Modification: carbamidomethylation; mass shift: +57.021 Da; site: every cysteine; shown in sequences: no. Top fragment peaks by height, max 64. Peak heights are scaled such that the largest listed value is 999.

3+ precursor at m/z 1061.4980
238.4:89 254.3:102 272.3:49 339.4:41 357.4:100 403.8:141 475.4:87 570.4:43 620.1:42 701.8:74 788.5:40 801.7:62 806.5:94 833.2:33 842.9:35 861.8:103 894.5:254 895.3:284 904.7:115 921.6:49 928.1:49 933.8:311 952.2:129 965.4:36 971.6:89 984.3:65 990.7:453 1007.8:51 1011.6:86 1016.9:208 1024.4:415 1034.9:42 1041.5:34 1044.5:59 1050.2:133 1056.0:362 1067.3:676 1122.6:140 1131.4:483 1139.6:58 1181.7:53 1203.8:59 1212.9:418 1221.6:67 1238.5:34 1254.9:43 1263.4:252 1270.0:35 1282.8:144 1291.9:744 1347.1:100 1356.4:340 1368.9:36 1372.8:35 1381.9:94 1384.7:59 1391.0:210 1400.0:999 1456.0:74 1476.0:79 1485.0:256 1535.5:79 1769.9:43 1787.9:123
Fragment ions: {"y4++": 238.4, "b3-H2O+": 254.3, "b3+": 272.3, "y6++": 339.4, "a4+": 357.4, "y7++": 403.8, "y4+": 475.4, "y10++": 570.4, "y7-H2O+": 788.5, "y14++": 801.7, "y7+": 806.5, "y23+++": 861.8, "y16++": 894.5, "y24+++": 904.7, "y8+": 921.6, "y25+++": 933.8, "y17++": 952.2, "y26+++": 971.6, "y18++": 1016.9, "y19++": 1067.3, "y20++ or b21++": 1131.4, "y10+": 1139.6, "y21-H2O++": 1203.8, "y21++": 1212.9, "y11-NH3+": 1221.6, "y11+": 1238.5, "y22++": 1263.4, "y23-H2O++": 1282.8, "y23++": 1291.9, "y24-H2O++": 1347.1, "y24++": 1356.4, "y12-NH3+": 1384.7, "y25-H2O++ or y25-NH3++": 1391.0, "y25++": 1400.0, "y27++": 1485.0, "y28++": 1535.5, "y16-H2O+": 1769.9, "y16+": 1787.9}
Peptide: LTGISEGTYKTEDGETVYVAFDESDRGSR (99%)
Calculated mass: 3181.4687 Da
Share of listed intensity explained: 72%
Bond coverage: 19 of 28
Measured neutral mass: 3181.472 Da
Residues whose order the peaks leave open: Y9-K10, G14-E15, T16-Y18, A20-F21, S24-D25, R26-R29

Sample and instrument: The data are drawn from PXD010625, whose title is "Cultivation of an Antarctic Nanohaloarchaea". Experimental condition: run type: fraction series; organism: Candidatus Nanohaloarchaeum antarcticus with Halorubrum lacusprofundi (enrichment co-culture); material: cells (whole cell protein extract); extract: SDS-PAGE gel slice, in-gel trypsin digest; fraction: gel slice below 52 kDa. Protein cleavage by trypsin. The experiment used Orbitrap Fusion Lumos as its mass spectrometer. Low-resolution MS/MS; allow 0.5 m/z on fragment masses.